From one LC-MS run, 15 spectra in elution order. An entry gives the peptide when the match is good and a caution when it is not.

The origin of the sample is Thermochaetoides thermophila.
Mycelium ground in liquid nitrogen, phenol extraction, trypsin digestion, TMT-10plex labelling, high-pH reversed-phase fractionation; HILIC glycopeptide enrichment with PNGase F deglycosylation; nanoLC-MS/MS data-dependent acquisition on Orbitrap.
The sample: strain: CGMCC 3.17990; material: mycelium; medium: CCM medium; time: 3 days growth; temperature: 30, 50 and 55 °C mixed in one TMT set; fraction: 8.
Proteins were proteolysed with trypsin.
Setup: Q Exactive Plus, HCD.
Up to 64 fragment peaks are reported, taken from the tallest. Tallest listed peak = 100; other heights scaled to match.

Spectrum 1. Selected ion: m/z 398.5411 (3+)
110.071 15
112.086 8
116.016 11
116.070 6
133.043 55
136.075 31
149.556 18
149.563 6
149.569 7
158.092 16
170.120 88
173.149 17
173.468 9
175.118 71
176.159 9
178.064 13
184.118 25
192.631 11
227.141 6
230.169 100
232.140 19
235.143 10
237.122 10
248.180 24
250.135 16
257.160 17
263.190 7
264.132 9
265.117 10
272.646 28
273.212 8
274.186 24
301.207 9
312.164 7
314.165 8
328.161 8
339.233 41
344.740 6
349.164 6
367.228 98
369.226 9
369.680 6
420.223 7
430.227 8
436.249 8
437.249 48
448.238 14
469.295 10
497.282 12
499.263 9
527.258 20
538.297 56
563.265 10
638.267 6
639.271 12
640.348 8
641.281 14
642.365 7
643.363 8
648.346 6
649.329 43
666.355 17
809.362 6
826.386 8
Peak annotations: 175.12: y1 +R | 274.19: y2 +V | 437.25: y3 +Y | 538.30: y4 +T | 666.36: y5 +Q | 826.39: y6 +C[Carbamidomethyl] | 367.23: b1 +[TMT6plex]-H | 184.12: b1(2+) | 527.26: b2 +C[Carbamidomethyl] | 264.13: b2(2+) | 328.16: b3(2+) +Q | 158.09: y1-17 | 257.16: y2-17 | 420.22: y3-17 | 648.35: y5-18 | 649.33: y5-17 | 809.36: y6-17 | 369.68: b4-18(2+) | 339.23: a1 | 499.26: a2 | 237.12: int. TY-28 | 265.12: int. TY | 110.07: immonium H | 112.09: immonium R-17 | 133.04: immonium C(cam) | 136.08: immonium Y | 230.17: cleaved tag
Matches:
1. [TMT6plex]-HC[Carbamidomethyl]QTYVR selected as M+1 99%
Bonds covered: 6 of 6

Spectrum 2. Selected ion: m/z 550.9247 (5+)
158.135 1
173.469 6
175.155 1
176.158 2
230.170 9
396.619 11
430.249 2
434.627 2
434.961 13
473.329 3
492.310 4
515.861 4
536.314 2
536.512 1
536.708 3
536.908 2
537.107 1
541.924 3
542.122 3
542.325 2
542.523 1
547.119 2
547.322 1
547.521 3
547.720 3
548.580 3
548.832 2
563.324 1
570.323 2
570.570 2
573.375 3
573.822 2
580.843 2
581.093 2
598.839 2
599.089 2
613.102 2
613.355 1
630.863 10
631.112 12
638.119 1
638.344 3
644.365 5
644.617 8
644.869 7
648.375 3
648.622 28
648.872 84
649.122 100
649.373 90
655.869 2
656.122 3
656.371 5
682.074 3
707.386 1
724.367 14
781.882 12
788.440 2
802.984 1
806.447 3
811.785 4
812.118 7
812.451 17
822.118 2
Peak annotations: 473.33: y2 +PK[TMT6plex] | 396.62: y4(3+) +K[TMT6plex]K[TMT6plex] | 434.96: y5(3+) +D | 492.31: y7(3+) +GD | 430.25: b2 +[TMT6plex]-AE | 573.82: b6(2+) | 638.34: b7(2+) +E | 724.37: b9(2+) +GD | 781.88: b10(2+) +D | 547.12: p-18(5+) | 547.32: p-17(5+) | 230.17: cleaved tag | 547.52: p-17(5+)+i | 547.72: p-17(5+)+2i
Matches:
1. [TMT6plex]-AEEK[TMT6plex]TEEGDDK[TMT6plex]K[TMT6plex]PK[TMT6plex] selected as M+1 50%

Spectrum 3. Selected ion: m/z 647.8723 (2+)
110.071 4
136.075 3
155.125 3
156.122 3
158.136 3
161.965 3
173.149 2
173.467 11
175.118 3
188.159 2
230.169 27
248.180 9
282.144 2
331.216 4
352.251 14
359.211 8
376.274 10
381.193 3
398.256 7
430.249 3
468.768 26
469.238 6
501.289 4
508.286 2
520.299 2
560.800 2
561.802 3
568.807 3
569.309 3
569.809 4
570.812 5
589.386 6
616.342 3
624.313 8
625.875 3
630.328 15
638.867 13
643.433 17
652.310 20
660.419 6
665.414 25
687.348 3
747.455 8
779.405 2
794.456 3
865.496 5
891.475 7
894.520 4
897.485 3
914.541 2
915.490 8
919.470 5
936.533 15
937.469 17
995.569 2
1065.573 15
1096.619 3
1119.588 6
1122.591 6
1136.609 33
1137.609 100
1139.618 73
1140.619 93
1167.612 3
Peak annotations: 376.27: y1 +K[TMT6plex] | 643.43: y4 +GPL | 794.46: y5 +E[Cation:Na] | 865.50: y6 +A | 936.53: y7 +A | 468.77: y7(2+) | 359.21: b1 +[TMT6plex]-E | 430.25: b2 +A | 501.29: b3 +A | 652.31: b4 +E[Cation:Na] | 919.47: b7 +GPL | 331.22: a1 | 624.31: a4 | 891.48: a7 | 638.87: p-18(2+) | 230.17: cleaved tag
Matches:
1. [TMT6plex]-EAAEGPLK[TMT6plex] + a sodium ion in place of a proton (+21.982 Da) (site open) 90%

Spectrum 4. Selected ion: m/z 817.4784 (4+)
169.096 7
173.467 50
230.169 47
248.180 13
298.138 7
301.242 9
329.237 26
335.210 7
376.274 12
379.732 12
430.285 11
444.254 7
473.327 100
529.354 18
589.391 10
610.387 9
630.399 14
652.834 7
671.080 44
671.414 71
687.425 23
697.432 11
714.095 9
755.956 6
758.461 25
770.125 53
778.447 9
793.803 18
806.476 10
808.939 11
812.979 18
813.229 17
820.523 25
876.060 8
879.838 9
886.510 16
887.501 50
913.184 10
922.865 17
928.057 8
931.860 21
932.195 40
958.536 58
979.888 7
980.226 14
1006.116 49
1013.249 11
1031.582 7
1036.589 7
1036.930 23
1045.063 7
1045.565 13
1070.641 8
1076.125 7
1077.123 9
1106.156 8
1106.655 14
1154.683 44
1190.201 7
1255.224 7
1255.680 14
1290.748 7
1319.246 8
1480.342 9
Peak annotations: 376.27: y1 +K[TMT6plex] | 473.33: y2 +P | 610.39: y3 +H | 820.52: y5 +PL | 589.39: y6(2+) +K[TMT6plex] | 697.43: y8(2+) +SE | 876.06: y9(2+) +K[TMT6plex] | 1006.12: y11(2+) +PY | 671.08: y11(3+) | 1070.64: y12(2+) +E | 714.10: y12(3+) | 1106.16: y13(2+) +A | 1154.68: y14(2+) +P | 770.13: y14(3+) | 1190.20: y15(2+) +A | 793.80: y15(3+) | 913.18: y19(3+) | 979.89: y21(3+) +TV | 329.24: b1 +[TMT6plex]-V | 430.29: b2 +T | 529.35: b3 +V | 630.40: b4 +T | 687.43: b5 +G | 758.46: b6 +A | 887.50: b7 +E | 958.54: b8 +A | 1255.68: b11 +PAE | 1045.06: b16(2+) | 931.86: b20(3+) | 301.24: a1 | 812.98: p-17(4+) | 169.10: int. AP | 298.14: int. EAP | 230.17: cleaved tag | 671.41: y11(3+)+i | 813.23: p-17(4+)+i | 932.20: b20(3+)+i | 980.23: y21(3+)+i | 1045.57: b16(2+)+i | 1106.66: y13(2+)+i
Matches:
1. [TMT6plex]-VTVTGAEAPAEPYK[TMT6plex]SEK[TMT6plex]PLHPK[TMT6plex] selected as M+1 99%
Bonds covered: 18 of 21

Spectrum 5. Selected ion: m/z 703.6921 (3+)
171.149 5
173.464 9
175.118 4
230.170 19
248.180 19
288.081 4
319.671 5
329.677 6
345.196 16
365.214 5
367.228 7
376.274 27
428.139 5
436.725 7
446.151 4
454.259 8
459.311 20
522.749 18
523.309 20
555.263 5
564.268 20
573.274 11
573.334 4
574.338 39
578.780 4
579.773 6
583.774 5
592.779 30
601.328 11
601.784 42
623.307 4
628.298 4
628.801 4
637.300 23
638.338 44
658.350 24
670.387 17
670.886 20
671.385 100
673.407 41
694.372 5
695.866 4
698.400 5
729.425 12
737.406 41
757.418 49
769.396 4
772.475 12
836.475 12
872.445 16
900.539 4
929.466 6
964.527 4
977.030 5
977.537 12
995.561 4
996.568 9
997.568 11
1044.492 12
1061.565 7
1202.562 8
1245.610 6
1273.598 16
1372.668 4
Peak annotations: 376.27: y1 +K[TMT6plex] | 523.31: y2 +M[Oxidation] | 638.34: y3 +D | 319.67: y3(2+) | 737.41: y4 +V | 836.48: y5 +V | 964.53: y7 +GA | 367.23: b1 +[TMT6plex]-H | 454.26: b2 +S | 601.33: b3 +F | 658.35: b4 +G | 329.68: b4(2+) | 757.42: b5 +V | 872.45: b6 +N[Deamidated] | 436.73: b6(2+) | 929.47: b7 +G | 1044.49: b8 +D | 522.75: b8(2+) | 573.27: b9(2+) +T | 1202.56: b10 +G | 601.78: b10(2+) | 1273.60: b11 +A | 637.30: b11(2+) | 1372.67: b12 +V | 459.31: y2-64 | 574.34: y3-64 | 673.41: y4-64 | 772.48: y5-64 | 900.54: y7-64 | 564.27: b9-18(2+) | 592.78: b10-18(2+) | 628.30: b11-18(2+) | 573.33: a3 | 729.43: a5 | 1245.61: a11 | 288.08: int. N[Deamidated]GD | 230.17: cleaved tag | 628.80: b11-18(2+)+i
Matches:
1. [TMT6plex]-HSFGVN[Deamidated]GDTGAVVDM[Oxidation]K[TMT6plex] 99%
Mass error: -3.3 ppm
Bonds covered: 15 of 15

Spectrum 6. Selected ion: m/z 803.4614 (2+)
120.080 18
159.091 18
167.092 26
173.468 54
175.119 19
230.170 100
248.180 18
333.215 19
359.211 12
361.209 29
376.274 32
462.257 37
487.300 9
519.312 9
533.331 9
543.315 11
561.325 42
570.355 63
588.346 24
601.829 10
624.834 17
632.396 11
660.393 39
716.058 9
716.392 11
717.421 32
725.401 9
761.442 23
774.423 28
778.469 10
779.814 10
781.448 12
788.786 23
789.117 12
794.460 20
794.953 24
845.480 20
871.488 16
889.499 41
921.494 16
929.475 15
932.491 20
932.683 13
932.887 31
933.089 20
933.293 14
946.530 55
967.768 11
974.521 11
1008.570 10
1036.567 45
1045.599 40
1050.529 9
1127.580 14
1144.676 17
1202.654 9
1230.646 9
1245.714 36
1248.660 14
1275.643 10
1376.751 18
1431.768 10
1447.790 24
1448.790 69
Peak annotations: 376.27: y1 +K[TMT6plex] | 570.36: y2 +H[Carbamidomethyl] | 717.42: y3 +F | 845.48: y4 +Q | 946.53: y5 +T | 1045.60: y6 +V | 1245.71: y8 +TV | 361.21: b1 +[TMT6plex]-M | 462.26: b2 +T | 561.33: b3 +V | 660.39: b4 +V | 761.44: b5 +T | 889.50: b6 +Q | 1036.57: b7 +F | 1230.65: b8 +H[Carbamidomethyl] | 543.32: b3-18 | 871.49: b6-18 | 333.22: a1 | 533.33: a3 | 632.40: a4 | 1008.57: a7 | 1202.65: a8 | 794.46: p-18(2+) | 794.95: p-17(2+) | 120.08: immonium F | 230.17: cleaved tag
Matches:
1. [TMT6plex]-MTVVTQFH[Carbamidomethyl]K[TMT6plex] 90%
Mass error: -2.0 ppm
Bonds covered: 8 of 8

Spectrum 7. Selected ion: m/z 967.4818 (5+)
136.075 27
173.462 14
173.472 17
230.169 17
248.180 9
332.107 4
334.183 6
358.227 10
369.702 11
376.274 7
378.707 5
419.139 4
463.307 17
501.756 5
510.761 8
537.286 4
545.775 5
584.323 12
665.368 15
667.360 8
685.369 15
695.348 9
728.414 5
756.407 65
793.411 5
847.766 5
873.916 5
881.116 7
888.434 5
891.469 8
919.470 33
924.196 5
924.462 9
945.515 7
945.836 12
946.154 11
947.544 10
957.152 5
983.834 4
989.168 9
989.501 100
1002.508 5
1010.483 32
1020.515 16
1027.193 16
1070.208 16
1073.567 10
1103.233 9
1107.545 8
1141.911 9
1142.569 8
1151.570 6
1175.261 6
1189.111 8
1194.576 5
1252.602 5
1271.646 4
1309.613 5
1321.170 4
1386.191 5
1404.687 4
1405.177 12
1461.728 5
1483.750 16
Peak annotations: 376.27: y1 +K[TMT6plex] | 463.31: y2 +S | 665.37: y4 +SD | 1073.57: y8 | 537.29: y8(2+) | 695.35: y10(2+) +C[Carbamidomethyl]R | 1010.48: y15(2+) | 1189.11: y16(2+) +K[TMT6plex] | 1321.17: y18(2+) +TY | 881.12: y18(3+) | 957.15: y20(3+) +VE | 1483.75: y21(2+) +P | 989.50: y21(3+) | 1027.19: y22(3+) +I | 1070.21: y23(3+) +E | 1103.23: y24(3+) +V | 1175.26: y26(3+) +TD | 358.23: b2 +[TMT6plex]-GA | 584.32: b4 +PE | 685.37: b5 +T | 756.41: b6 +A | 919.47: b7 +Y | 1020.52: b8 +T | 1107.55: b9 +S | 1194.58: b10 +S | 1309.61: b11 +D | 667.36: b5-18 | 1002.51: b8-18 | 728.41: a6 | 891.47: a7 | 332.11: int. DTD | 419.14: int. SDTD | 136.08: immonium Y | 230.17: cleaved tag
Matches:
1. [TMT6plex]-GAPETAYTSSDTDVEIPVETYK[TMT6plex]PQFEEC[Carbamidomethyl]RPPVDSDSK[TMT6plex] selected as M+1 99%
Bonds covered: 22 of 36

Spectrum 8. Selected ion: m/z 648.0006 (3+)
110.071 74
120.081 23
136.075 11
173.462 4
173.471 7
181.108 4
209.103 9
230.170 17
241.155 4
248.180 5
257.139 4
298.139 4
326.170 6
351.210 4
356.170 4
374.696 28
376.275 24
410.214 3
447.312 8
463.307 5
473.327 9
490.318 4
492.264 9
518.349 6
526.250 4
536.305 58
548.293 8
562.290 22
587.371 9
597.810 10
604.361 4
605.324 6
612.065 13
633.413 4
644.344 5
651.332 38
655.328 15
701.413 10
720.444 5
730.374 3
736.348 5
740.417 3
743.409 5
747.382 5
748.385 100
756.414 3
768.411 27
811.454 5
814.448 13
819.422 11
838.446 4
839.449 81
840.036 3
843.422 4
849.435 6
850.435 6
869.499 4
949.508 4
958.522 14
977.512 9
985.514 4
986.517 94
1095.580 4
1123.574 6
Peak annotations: 376.28: y1 +K[TMT6plex] | 536.31: y2 +C[Carbamidomethyl] | 651.33: y3 +N[Deamidated] | 326.17: y3(2+) | 748.39: y4 +P | 374.70: y4(2+) | 819.42: y5 +A | 410.21: y5(2+) | 644.34: y9(2+) | 492.26: b2 +[TMT6plex]-FD | 655.33: b3 +Y | 768.41: b4 +L | 839.45: b5 +A | 986.52: b6 +F | 1123.57: b7 +H | 562.29: b7(2+) | 597.81: b8(2+) +A | 730.37: y4-18 | 740.42: a4 | 811.45: a5 | 958.52: a6 | 1095.58: a7 | 181.11: int. HA-28 | 209.10: int. HA | 356.17: int. AFH | 110.07: immonium H | 120.08: immonium F | 136.08: immonium Y | 230.17: cleaved tag
Matches:
1. [TMT6plex]-FDYLAFHAPN[Deamidated]C[Carbamidomethyl]K[TMT6plex] 99%
Mass error: -3.1 ppm
Bonds covered: 10 of 11

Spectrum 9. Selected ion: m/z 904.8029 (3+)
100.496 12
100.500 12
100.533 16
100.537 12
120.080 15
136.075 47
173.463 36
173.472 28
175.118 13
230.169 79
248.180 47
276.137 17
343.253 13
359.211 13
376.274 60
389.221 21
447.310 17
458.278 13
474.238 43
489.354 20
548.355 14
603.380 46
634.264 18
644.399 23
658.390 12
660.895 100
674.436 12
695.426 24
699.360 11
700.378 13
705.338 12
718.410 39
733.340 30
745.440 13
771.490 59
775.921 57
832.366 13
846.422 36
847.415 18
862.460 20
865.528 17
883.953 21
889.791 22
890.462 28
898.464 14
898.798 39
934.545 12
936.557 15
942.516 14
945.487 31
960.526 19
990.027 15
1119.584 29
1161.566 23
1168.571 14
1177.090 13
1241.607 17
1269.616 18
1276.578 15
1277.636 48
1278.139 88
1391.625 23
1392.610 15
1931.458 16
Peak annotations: 376.27: y1 +K[TMT6plex] | 447.31: y2 +A | 548.36: y3 +T | 695.43: y4 +F | 865.53: y6 +GI | 936.56: y7 +A | 603.38: y9(2+) +RI | 660.90: y10(2+) +D | 718.41: y11(2+) +D | 775.92: y12(2+) +D | 883.95: y14(2+) +TD | 990.03: y16(2+) +LV | 1119.58: y18(2+) +C[Carbamidomethyl]V | 1177.09: y19(2+) +D | 359.21: b1 +[TMT6plex]-E | 474.24: b2 +D | 634.26: b3 +C[Carbamidomethyl] | 733.34: b4 +V | 846.42: b5 +L | 945.49: b6 +V | 1161.57: b8 +TD | 1276.58: b9 +D | 1391.63: b10 +D | 1168.57: b19(2+) | 705.34: a4 | 898.46: p-18(3+) | 898.80: p-17(3+) | 120.08: immonium F | 230.17: cleaved tag
Matches:
1. [TMT6plex]-EDC[Carbamidomethyl]VLVTDDDDRIAGIFTAK[TMT6plex] selected as M+1 99%
Bonds covered: 16 of 19

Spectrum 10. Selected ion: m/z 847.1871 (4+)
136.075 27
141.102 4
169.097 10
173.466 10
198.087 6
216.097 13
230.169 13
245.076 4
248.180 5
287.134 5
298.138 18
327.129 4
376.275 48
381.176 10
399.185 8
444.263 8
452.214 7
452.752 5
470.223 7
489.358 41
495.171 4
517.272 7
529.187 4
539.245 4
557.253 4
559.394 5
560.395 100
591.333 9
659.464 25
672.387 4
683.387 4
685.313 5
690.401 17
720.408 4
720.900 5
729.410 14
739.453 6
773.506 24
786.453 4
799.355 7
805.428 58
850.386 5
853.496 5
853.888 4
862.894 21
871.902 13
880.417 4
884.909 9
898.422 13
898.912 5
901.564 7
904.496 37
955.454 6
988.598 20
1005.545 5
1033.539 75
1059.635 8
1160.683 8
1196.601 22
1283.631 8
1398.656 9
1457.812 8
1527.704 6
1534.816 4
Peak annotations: 376.28: y1 +K[TMT6plex] | 489.36: y2 +L | 560.40: y3 +A | 659.46: y4 +V | 773.51: y5 +N | 901.56: y6 +Q | 988.60: y7 +S | 1059.64: y8 +A | 1160.68: y9 +T | 1457.81: y12 +PAE | 729.41: y12(2+) | 444.26: b2 +[TMT6plex]-VD | 591.33: b3 +F | 690.40: b4 +V | 805.43: b5 +D | 904.50: b6 +V | 1033.54: b7 +E | 1196.60: b8 +Y | 1283.63: b9 +S | 1398.66: b10 +D | 1527.70: b11 +E | 720.41: y12-18(2+) | 720.90: y12-17(2+) | 672.39: b4-18 | 1005.55: a7 | 141.10: int. PA-28 | 169.10: int. PA | 198.09: int. NT-18 | 216.10: int. NT | 245.08: int. DE | 287.13: int. NTA | 298.14: int. PAE | 399.19: int. PAET | 470.22: int. PAETA | 495.17: int. EYSD | 557.25: int. PAETAS | 136.08: immonium Y | 230.17: cleaved tag
Matches:
1. [TMT6plex]-VDFVDVEYSDENTALPAETASQNVALK[TMT6plex] selected as M+2 99%
Bonds covered: 20 of 26

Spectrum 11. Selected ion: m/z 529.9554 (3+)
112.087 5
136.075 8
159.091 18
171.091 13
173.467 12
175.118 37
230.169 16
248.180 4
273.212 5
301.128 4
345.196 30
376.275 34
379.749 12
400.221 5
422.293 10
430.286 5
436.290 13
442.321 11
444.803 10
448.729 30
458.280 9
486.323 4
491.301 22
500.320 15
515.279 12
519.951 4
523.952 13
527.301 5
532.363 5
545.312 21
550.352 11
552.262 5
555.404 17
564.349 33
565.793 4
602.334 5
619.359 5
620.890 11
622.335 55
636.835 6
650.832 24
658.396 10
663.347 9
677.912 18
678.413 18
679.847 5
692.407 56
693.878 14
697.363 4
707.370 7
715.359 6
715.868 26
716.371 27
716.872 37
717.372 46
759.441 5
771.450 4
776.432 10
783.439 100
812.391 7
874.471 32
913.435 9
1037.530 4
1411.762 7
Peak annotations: 175.12: y1 +R | 692.41: y5 | 565.79: y9(2+) | 622.34: y10(2+) +I | 345.20: b1 +[TMT6plex]-D | 458.28: b2 +I | 545.31: b3 +S | 658.40: b4 +L | 759.44: b5 +T | 812.39: y6-17 | 913.44: y7-17 | 527.30: b3-18 | 430.29: a2 | 523.95: p-18(3+) | 112.09: immonium R-17 | 136.08: immonium Y | 230.17: cleaved tag
Matches:
1. [TMT6plex]-DISLTDYIQIR + a sodium ion in place of a proton (+21.982 Da) (site open) 90%

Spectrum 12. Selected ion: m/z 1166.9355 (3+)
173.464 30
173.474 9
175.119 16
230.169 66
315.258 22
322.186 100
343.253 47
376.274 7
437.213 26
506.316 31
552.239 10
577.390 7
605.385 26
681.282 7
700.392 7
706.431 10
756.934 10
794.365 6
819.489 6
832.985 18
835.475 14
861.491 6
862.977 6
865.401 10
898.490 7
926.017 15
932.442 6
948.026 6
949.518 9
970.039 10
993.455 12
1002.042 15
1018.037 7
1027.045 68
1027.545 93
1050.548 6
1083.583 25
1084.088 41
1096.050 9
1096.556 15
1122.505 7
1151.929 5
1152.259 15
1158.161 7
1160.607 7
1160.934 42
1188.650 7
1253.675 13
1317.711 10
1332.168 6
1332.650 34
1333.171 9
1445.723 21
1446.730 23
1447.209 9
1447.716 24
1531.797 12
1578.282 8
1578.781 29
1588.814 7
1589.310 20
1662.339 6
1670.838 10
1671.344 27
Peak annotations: 175.12: y1 +R | 322.19: y2 +F | 437.21: y3 +D | 552.24: y4 +D | 681.28: y5 +E | 794.37: y6 +L | 865.40: y7 +A | 993.46: y8 +Q | 1122.51: y9 +E | 1332.65: y11 +PL | 1445.72: y12 +L | 1096.05: y17(2+) | 1332.17: y22(2+) | 1447.21: y24(2+) +TE | 1578.28: y26(2+) +YV | 343.25: b1 +[TMT6plex]-I | 506.32: b2 +Y | 605.39: b3 +V | 706.43: b4 +T | 835.48: b5 +E | 949.52: b6 +N | 832.99: b11(2+) | 861.49: b12(2+) +G | 926.02: b13(2+) +E | 1027.05: b15(2+) +SD | 1083.58: b16(2+) +L | 1188.65: b18(2+) +PL | 1588.81: b25(2+) | 1662.34: b26(2+) +F | 1018.04: b15-18(2+) | 315.26: a1 | 577.39: a3 | 1160.61: p-18(3+) | 1160.93: p-17(3+) | 230.17: cleaved tag | 1027.55: b15(2+)+i | 1084.09: b16(2+)+i | 1096.56: y17(2+)+i | 1446.73: y12+i | 1447.72: y24(2+)+i | 1578.78: y26(2+)+i | 1589.31: b25(2+)+i
Matches:
1. [TMT6plex]-IYVTENGTSLK[TMT6plex]GESDLPLEQALEDDFR selected as M+1 99%
Bonds covered: 21 of 26

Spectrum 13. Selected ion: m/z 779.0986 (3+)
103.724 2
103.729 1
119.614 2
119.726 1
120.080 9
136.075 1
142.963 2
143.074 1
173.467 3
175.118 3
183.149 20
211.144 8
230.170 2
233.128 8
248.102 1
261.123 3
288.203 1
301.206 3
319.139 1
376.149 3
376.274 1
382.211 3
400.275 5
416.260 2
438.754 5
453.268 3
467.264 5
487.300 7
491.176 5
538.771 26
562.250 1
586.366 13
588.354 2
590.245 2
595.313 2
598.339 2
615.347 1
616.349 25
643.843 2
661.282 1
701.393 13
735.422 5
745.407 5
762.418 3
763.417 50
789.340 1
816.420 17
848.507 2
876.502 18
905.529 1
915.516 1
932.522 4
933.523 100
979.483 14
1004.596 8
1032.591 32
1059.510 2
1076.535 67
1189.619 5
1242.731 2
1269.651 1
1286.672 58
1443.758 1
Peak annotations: none
Matches: none found

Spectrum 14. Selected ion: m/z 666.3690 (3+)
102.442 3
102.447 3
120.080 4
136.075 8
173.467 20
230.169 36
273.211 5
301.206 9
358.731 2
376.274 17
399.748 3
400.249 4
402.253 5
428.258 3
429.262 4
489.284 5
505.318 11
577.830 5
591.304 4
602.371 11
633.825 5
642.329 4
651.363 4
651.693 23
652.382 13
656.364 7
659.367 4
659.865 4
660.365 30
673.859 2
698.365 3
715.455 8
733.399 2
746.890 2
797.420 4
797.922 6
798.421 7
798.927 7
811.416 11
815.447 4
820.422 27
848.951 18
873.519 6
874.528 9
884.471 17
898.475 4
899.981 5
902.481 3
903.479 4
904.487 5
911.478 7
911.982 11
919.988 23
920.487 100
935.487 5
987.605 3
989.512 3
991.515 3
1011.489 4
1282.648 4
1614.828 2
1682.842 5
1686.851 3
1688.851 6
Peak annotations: none
Matches: no peptide assigned

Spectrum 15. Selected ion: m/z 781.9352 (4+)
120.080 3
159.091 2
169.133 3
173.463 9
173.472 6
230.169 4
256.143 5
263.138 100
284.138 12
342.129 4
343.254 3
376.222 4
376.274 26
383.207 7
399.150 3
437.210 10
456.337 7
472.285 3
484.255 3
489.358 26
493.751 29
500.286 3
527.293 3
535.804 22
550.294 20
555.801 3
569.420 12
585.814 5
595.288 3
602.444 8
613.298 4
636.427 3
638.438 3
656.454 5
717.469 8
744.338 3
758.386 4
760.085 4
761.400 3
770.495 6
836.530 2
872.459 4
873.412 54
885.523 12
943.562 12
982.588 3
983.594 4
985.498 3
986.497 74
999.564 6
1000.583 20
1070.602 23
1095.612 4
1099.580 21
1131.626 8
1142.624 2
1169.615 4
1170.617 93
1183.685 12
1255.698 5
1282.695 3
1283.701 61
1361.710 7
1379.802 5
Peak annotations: 376.27: y1 +K[TMT6plex] | 489.36: y2 +L | 602.44: y3 +L | 717.47: y4 +D | 943.56: y6 +PE | 472.29: y6(2+) | 1000.58: y7 +G | 1131.63: y8 +M | 1361.71: y10 +TE | 872.46: y13(2+) +PWV | 343.25: b1 +[TMT6plex]-I | 456.34: b2 +I | 569.42: b3 +L | 656.45: b4 +S | 770.50: b5 +N | 885.52: b6 +D | 999.56: b7 +N | 1070.60: b8 +A | 1183.69: b9 +L | 1379.80: b11 +PV | 638.44: b4-18 | 342.13: int. PED | 383.21: int. VPW | 399.15: int. GPED | 484.26: int. PWVT | 613.30: int. PWVTE | 744.34: int. PWVTEM | 159.09: immonium W | 230.17: cleaved tag
Matches:
1. [TMT6plex]-IILSNDNALPVPWVTEMGPEDLLK[TMT6plex] selected as M+2 99%
Bonds covered: 18 of 23